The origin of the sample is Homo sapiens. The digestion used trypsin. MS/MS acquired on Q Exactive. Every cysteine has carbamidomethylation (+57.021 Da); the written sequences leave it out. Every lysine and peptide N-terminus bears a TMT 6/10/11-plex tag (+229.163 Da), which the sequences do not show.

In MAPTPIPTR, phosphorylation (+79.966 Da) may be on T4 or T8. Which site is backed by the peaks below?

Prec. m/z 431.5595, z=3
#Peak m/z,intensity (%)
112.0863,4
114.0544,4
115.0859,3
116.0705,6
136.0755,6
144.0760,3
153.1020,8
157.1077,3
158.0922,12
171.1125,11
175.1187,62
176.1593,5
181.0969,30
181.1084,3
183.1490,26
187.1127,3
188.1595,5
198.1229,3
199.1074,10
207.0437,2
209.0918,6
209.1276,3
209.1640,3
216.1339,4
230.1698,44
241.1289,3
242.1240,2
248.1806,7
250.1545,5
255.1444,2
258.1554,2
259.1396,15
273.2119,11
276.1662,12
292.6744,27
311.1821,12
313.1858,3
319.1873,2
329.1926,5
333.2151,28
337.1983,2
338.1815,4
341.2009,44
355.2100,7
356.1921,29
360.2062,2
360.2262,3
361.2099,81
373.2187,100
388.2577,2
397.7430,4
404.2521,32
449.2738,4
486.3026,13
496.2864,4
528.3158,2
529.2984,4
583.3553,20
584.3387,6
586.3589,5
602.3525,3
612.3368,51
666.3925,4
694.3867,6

The site turns out to be T4: MAPT[Phospho]PIPTR. Looking at y3 at 373.2187, y4 at 486.3026 and y5 at 583.3553, the match is with T4, not with T8.

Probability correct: 0.99
Interpreted peaks: imm R-NH3 112.0863 | y1-H2O 157.1077 | y1-NH3 158.0922 | internal-PT-CO 171.1125 | y1 175.1187 | internal-PT-H2O 181.0969 | y3(2+) 187.1127 | internal-PT 199.1074 | tag ion 230.1698 | y2-H2O 258.1554 | y2-NH3 259.1396 | y2 276.1662 | a1 333.2151 | y3-H2O 355.2100 | y3-NH3 356.1921 | b1 361.2099 | y3 373.2187 | a2 404.2521 | y4 486.3026 | b3 529.2984 | y5 583.3553 | b4-H3PO4 612.3368 | y6-H3PO4 666.3925